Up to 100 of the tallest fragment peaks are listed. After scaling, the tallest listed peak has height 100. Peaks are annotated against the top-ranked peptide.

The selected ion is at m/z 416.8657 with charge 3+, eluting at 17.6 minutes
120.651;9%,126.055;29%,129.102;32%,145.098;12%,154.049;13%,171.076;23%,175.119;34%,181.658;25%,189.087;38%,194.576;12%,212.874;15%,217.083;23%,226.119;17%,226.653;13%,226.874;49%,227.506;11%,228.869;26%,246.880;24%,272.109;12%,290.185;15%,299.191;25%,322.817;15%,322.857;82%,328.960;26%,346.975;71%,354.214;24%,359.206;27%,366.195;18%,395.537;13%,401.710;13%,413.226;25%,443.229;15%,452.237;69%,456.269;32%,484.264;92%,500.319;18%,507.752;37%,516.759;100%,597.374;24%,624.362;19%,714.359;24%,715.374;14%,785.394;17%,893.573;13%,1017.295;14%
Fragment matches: y1 = 175.12; a2 = 189.09; b2 = 217.08; y3 = 359.21; y6²⁺ = 366.20; y7²⁺ = 401.71; y8-H2O²⁺ = 443.23; y8²⁺ = 452.24; y9-H2O²⁺ = 507.75; y9²⁺ = 516.76; y6-NH3 = 714.36; y7-NH3 = 785.39
What it could be:
1) SEETASERPSR (secure)
PTMs: none
Calculated monoisotopic mass: 1247.5742 Da
Mass error: +0.9 ppm
Share of listed intensity explained: 33%
Backbone bonds with an ion: 6 of 10
Protein: Uncharacterized MFS-type transporter EfpA (efpA, P9WJY5)
Position in protein: 30-40
Observed mass: 1247.575 Da
Order not fixed by the main ion series: S1-E2, S6-R8, P9-S10
Probably mixed in: RAANAPAPGAKPK (3+, m/z 416.91): b4 = 413.23; b5 = 484.26; y5 = 500.32; y6 = 597.37

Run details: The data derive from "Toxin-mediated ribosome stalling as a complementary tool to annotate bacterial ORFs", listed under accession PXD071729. The biological source of the sample is Mycobacterium tuberculosis H37Rv. Proteolysis: trypsin. Acquisition was done on Orbitrap Eclipse.